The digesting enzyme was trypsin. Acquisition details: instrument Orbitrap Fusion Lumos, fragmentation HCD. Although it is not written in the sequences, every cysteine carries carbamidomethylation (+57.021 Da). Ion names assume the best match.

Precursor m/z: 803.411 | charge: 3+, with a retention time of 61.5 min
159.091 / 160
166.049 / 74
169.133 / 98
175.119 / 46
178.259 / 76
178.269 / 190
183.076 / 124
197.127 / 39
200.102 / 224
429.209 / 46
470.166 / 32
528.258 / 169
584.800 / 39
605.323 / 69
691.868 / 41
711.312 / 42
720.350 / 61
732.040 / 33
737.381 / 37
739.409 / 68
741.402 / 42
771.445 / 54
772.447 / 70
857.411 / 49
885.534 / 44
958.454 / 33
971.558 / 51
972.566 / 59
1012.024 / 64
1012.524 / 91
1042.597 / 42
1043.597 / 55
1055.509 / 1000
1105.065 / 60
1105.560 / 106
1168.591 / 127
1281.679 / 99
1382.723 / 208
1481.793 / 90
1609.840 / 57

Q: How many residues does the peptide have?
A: 21 residues in total.

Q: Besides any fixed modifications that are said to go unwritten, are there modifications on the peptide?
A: Modifications to report: none.

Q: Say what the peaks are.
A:
| m/z | ion |
|---|---|
| 159.091 | imm(W) |
| 175.119 | y1+ |
| 183.076 | b2-NH3+ |
| 200.102 | b2+ |
| 429.209 | y7++ |
| 528.258 | y9++ |
| 584.800 | y10++ |
| 605.323 | y5+ |
| 691.868 | y12++ |
| 720.350 | y6+ |
| 741.402 | y13++ |
| 857.411 | y7+ |
| 958.454 | y8+ |
| 1012.024 | y18++ |
| 1012.524 | y18++ M+1 |
| 1055.509 | y9+ |
| 1105.065 | y19++ |
| 1105.560 | y19++ M+1 |
| 1168.591 | y10+ |
| 1281.679 | y11+ |
| 1382.723 | y12+ |
| 1481.793 | y13+ |
| 1609.840 | y14+ |

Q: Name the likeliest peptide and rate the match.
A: AQWGENLQVTLIPTHDTEVTR (confidence 0.99)

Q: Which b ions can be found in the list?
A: b2.

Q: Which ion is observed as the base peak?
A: m/z 1055.509 is labelled y9+, which refers to the last 9 residues (PTHDTEVTR), charge 1+.